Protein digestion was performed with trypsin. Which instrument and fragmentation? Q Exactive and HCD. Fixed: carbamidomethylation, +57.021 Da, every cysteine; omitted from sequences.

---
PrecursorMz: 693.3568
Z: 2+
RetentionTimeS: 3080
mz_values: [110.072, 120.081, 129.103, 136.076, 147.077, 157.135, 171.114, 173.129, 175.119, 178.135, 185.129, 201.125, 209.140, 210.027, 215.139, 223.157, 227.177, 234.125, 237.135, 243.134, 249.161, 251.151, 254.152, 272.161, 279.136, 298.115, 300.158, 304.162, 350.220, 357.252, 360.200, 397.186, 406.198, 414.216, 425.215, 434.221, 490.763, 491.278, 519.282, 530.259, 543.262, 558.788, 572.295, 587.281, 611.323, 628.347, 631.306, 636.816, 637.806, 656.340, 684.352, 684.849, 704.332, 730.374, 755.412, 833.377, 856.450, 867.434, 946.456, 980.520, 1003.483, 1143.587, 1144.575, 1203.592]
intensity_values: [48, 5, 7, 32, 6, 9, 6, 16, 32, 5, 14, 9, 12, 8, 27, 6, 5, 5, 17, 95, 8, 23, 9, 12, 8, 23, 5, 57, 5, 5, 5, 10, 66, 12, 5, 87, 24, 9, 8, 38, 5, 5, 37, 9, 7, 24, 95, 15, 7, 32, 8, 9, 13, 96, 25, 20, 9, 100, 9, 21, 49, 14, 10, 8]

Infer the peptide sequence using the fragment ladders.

The precursor ion (m/z 693.3568, charge 2+) has a neutral mass of 1384.699 Da.

y ions, from the C-terminus, starting at water plus a proton (19.018):
y1 175.119: +156.101 = R
y2 304.162: +129.043 = E
y4 530.259: +226.097 = tentatively E + P, order unknown
y5 631.306: +101.047 = T
y6 730.374: +99.068 = V
y7 867.434: +137.060 = H
y8 980.520: +113.086 = L/I
y9 1143.587: +163.067 = Y
Step from the last y ion to MH+: 242.12 = tentatively E + L/I, or K + N, or N + Q, order unknown

Reading from the N-terminal end, the b series starts at a proton (1.007):
b2 243.134: +242.127 = tentatively E + L/I, or K + N, order unknown
b3 406.198: +163.064 = Y
b4 519.282: +113.084 = L/I
b5 656.340: +137.058 = H
b6 755.412: +99.072 = V
b7 856.450: +101.038 = T

So far the sequence reads [gap 242.127]YLHVT[gap 226.097]ER, with masses in place of the unread parts. Any L could be I.

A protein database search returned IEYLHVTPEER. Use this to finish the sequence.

The gap of 242.127 is IE, calculated 242.127.
The gap of 226.097 is PE, calculated 226.095.
The peptide's calculated mass is 1384.699 Da.

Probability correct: 0.99
Assignments: {"y7+": 867.434, "y6+": 730.374, "b2+": 243.134, "y5+": 631.306, "y7++": 434.221, "b3+": 406.198, "y2+": 304.162, "immonium H": 110.072, "y4+": 530.259, "y9++": 572.295, "y1+": 175.119, "immonium Y": 136.076, "b5+": 656.340, "a2+": 215.139, "b6+": 755.412, "a5+": 628.347, "y8++": 490.763, "internal LH": 251.151, "y8+": 980.520, "internal HV": 237.135, "internal VT-CO": 173.129, "y10++": 636.816, "y9+": 1143.587, "internal HV-CO": 209.140, "internal YLH": 414.216, "b7+": 856.450, "internal VT": 201.125, "precursor-NH3++": 684.849, "precursor-H2O++": 684.352, "b4+": 519.282, "internal LH-CO": 223.157, "internal LHV": 350.220, "internal EYLH": 543.262, "y7-H2O++": 425.215}